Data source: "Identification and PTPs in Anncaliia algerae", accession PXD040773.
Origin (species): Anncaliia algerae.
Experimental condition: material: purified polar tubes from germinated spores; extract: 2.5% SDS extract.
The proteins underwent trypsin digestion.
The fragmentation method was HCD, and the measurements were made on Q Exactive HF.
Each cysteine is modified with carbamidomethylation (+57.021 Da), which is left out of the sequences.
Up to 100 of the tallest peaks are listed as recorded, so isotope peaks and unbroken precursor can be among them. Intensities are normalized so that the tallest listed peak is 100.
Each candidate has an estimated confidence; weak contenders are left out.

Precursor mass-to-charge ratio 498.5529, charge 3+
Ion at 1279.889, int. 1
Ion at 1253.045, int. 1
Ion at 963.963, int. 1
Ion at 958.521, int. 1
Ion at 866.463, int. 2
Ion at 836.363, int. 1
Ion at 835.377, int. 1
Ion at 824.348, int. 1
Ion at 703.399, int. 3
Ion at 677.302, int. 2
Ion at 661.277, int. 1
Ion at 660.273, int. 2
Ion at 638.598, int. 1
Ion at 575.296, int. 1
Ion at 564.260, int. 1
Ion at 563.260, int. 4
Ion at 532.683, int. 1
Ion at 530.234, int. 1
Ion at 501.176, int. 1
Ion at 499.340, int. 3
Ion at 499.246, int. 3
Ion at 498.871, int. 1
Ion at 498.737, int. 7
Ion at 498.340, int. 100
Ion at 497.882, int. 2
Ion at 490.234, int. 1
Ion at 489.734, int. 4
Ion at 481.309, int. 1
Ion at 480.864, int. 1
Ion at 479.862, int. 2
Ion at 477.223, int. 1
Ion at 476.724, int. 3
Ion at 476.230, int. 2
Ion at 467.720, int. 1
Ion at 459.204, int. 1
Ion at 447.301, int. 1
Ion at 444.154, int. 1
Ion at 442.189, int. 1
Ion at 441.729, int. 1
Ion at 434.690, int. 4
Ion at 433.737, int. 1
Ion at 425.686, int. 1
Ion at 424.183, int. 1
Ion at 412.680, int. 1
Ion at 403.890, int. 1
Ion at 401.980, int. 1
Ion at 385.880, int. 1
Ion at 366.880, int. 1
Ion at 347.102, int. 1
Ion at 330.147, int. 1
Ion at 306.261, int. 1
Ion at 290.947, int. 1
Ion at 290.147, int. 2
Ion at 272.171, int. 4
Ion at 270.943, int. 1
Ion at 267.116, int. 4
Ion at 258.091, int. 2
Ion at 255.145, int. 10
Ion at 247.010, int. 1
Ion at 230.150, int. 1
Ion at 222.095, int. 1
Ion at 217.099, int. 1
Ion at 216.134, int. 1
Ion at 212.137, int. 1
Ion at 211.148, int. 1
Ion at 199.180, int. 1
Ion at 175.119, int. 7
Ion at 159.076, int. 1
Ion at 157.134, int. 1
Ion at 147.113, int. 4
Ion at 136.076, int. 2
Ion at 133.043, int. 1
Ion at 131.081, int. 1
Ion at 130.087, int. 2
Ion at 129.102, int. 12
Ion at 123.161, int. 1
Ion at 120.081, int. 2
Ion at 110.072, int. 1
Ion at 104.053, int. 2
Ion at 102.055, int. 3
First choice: KSPCGEGTNSWDR
Posterior probability: 0.99
Mods: only the fixed ones
Elemental formula: C60H92N20O23S
Error: +0.3 ppm
Explained intensity: 11%
Bond coverage: 8 of 12
From protein: Small ribosomal subunit protein uS10 domain-containing protein (H312_02161, A0A059EZZ7)
Location: 69-81
Species: Anncaliia algerae
Neutral mass: 1492.637 Da
Residues the ladder does not order: K1-S2, P3-G5, G7-T8
Fragment matches: y1 = 175.119 | y2 = 290.147 | y3 = 476.230 | y4 = 563.260 | y5 = 677.302 | y7 = 835.377 | b2 = 216.134 | b5 = 530.234 | b6++ = 330.147 | b12++ = 660.273 | y3-NH3 = 459.204 | immonium E = 102.055 | immonium C(cam) = 133.043 | y4 isotope = 564.260